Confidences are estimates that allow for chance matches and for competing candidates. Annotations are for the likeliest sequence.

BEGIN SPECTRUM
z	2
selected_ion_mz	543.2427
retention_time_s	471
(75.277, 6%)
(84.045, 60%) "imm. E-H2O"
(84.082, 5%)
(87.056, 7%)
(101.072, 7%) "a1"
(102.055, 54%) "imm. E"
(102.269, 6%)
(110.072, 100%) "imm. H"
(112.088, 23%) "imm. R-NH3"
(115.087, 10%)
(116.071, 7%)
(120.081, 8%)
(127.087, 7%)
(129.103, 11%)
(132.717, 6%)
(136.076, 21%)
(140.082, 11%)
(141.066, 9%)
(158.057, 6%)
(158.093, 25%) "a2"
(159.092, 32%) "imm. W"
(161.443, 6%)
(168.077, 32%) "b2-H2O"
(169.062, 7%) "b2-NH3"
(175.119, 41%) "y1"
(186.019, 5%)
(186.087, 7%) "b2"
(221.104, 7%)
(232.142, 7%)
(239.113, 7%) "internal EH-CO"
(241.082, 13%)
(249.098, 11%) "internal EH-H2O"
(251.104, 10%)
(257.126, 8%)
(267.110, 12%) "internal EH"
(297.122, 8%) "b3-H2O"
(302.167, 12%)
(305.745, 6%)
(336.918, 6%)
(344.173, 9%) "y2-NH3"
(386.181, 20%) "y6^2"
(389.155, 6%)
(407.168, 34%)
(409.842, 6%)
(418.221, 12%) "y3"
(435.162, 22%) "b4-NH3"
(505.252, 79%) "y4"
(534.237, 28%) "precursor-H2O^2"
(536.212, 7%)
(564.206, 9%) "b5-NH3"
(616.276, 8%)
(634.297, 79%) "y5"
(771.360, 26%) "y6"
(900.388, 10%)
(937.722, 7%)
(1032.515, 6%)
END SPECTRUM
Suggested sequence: QGEHESGWR, very high
Formula: C45H64N16O16
Theoretical neutral mass: 1084.4686 Da
Intensity explained: 72%
Precursor neutral mass: 1084.471 Da
Order not shown by the fragments: Q1-G2, G7-W8

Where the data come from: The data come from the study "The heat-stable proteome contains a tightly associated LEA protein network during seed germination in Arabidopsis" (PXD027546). The sample material stems from Arabidopsis thaliana. The sample: strain: Col-0; genotype: wild type; extract: heat-stable protein fraction. Protease used: trypsin. MS instrument: Q Exactive HF | fragmentation: HCD.